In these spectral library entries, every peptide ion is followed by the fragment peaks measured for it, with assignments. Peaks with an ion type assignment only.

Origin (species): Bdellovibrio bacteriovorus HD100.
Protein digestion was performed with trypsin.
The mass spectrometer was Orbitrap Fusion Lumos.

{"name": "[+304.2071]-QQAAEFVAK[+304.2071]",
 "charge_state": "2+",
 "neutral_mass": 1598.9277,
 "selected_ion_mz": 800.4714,
 "mz": [305.214, 405.278, 433.272, 451.319, 522.356, 533.335, 561.331, 604.375, 621.425, 632.367, 675.411, 703.403, 768.495, 791.466, 791.957, 804.453, 832.447, 897.535, 951.523, 968.571, 979.514, 1039.609, 1050.594, 1078.584, 1149.619, 1167.665],
 "I": [27.6, 19.1, 94.5, 89.5, 100.0, 8.5, 63.6, 13.7, 49.7, 74.4, 9.2, 46.9, 51.9, 11.7, 30.9, 11.1, 99.5, 38.7, 16.6, 45.2, 82.7, 28.7, 10.2, 80.0, 48.9, 39.4],
 "annotation": ["cleaved tag", "a1", "b1", "y1", "y2", "a2", "b2", "a3", "y3", "b3", "a4", "b4", "y4", "precursor-18^2", "precursor-17^2", "a5", "b5", "y5", "a6", "y6", "b6", "y7", "a7", "b7", "b8", "y8"]}
Reliability: confident, 99%

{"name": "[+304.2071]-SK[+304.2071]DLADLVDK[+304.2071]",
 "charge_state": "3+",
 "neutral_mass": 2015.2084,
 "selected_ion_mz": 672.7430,
 "mz": [305.214, 451.320, 470.291, 526.833, 562.352, 566.347, 619.864, 665.413, 676.407, 725.941, 778.504, 783.454, 893.525, 964.563, 1238.722],
 "I": [16.6, 73.3, 56.0, 19.3, 14.8, 44.3, 100.0, 26.9, 37.7, 12.1, 34.1, 30.1, 20.8, 15.7, 12.6],
 "annotation": ["cleaved tag", "y1", "b3^2", "b4^2", "b5^2", "y2", "b6^2", "y3", "b7^2", "b8^2", "y4", "b9^2", "y5", "y6", "b6"]}
Reliability: confident, 99%

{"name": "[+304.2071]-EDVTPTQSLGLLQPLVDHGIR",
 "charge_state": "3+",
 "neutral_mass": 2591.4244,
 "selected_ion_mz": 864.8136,
 "mz": [171.112, 309.155, 327.166, 414.198, 453.761, 482.282, 509.278, 549.283, 584.302, 597.310, 648.349, 696.376, 721.404, 731.389, 749.398, 906.513, 947.501, 1016.557, 1017.556, 1034.571, 1075.558, 1147.658, 1317.762, 1332.698, 1430.843],
 "I": [3.5, 6.7, 9.3, 5.4, 9.4, 33.7, 8.8, 10.3, 4.4, 5.6, 14.7, 5.3, 4.2, 7.7, 100.0, 61.8, 14.3, 4.3, 8.8, 15.2, 5.1, 13.2, 14.1, 6.4, 3.8],
 "annotation": ["int(LG)", "int(PTQ-18)", "int(PTQ)", "int(PTQS)", "y8^2", "y4", "y9-17^2", "b2", "int(PTQSLG)", "y5", "b3", "y6", "a4", "b4-18", "b4", "y8", "b6", "y9-18", "y9-17", "y9", "b7", "y10", "y12", "b10", "y13"]}
Reliability: confident, 99%

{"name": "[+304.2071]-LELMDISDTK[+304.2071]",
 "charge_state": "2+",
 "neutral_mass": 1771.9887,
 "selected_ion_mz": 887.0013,
 "mz": [547.340, 552.366, 660.425, 754.422, 867.506, 906.489, 1221.627],
 "I": [84.9, 95.6, 72.4, 79.5, 61.4, 100.0, 66.5],
 "annotation": ["b2", "y2", "b3", "y4", "y5", "b5", "b8"]}
Reliability: confident, 99%

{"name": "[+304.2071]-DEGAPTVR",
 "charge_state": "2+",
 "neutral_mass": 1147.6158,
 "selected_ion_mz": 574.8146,
 "mz": [175.119, 257.161, 274.186, 305.214, 420.241, 455.261, 472.286, 543.324, 549.285, 565.808, 600.346, 606.304, 649.347, 659.328, 677.341, 711.378, 729.388, 857.431, 875.440],
 "I": [31.0, 8.5, 6.6, 2.6, 17.3, 25.4, 12.5, 3.7, 6.0, 8.3, 37.2, 14.2, 12.7, 2.9, 59.5, 4.8, 100.0, 8.6, 15.6],
 "annotation": ["y1", "y2-17", "y2", "cleaved tag", "b1", "y4-17", "y4", "y5", "b2", "precursor-18^2", "y6", "b3", "a4", "b4-18", "b4", "y7-18", "y7", "b6-18", "b6"]}
Reliability: confident, 99%